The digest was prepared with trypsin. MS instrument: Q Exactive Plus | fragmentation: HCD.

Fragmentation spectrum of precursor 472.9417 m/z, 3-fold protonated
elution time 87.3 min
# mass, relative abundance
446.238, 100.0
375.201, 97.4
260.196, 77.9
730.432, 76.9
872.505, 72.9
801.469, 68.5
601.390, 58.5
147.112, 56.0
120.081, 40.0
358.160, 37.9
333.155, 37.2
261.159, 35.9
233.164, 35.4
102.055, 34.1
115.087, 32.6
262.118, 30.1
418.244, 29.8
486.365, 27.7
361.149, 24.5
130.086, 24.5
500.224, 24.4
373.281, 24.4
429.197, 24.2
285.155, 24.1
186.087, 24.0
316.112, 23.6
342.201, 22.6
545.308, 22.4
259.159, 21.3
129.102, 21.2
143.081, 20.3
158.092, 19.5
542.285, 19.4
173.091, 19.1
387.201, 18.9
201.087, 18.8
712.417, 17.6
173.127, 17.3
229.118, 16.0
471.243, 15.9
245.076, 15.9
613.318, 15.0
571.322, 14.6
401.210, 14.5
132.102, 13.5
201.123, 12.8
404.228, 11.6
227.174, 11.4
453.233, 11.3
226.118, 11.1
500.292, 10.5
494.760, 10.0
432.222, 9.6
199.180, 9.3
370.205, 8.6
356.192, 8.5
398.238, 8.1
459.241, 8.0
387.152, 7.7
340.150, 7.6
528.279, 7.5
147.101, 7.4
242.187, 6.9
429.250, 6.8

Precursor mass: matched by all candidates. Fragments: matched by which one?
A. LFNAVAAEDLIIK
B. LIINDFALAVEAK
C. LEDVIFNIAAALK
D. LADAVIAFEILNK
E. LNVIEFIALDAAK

LFNAVAAEDLIIK, option A.

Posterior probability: 99%
Peak assignments: b4 = 446.238, b3 = 375.201, y2 = 260.196, y6 = 730.432, y8 = 872.505, y7 = 801.469, y5 = 601.390, y1 = 147.112, immonium F = 120.081, internal-EDL = 358.160, internal-FNA = 333.155, b2 = 261.159, a2 = 233.164, immonium E = 102.055, internal-AA-CO = 115.087, internal-FN = 262.118, a4 = 418.244, y4 = 486.365, y1-NH3 = 130.086, y3 = 373.281, internal-AEDL = 429.197, internal-NAV = 285.155, internal-NA = 186.087, internal-AED = 316.112, internal-DLI = 342.201, b5 = 545.308, y1-H2O = 129.102, internal-AA = 143.081, internal-NA-CO = 158.092, internal-AE-CO = 173.091, internal-AE = 201.087, y6-H2O = 712.417, internal-DL = 229.118, internal-EDLI = 471.243, internal-ED = 245.076, internal-DL-CO = 201.123, internal-LI = 227.174, internal-FNAV = 432.222, internal-LI-CO = 199.180, internal-NAVA = 356.192, internal-AAED = 387.152, internal-EDL-H2O = 340.150, b5-NH3 = 528.279, y2-H2O = 242.187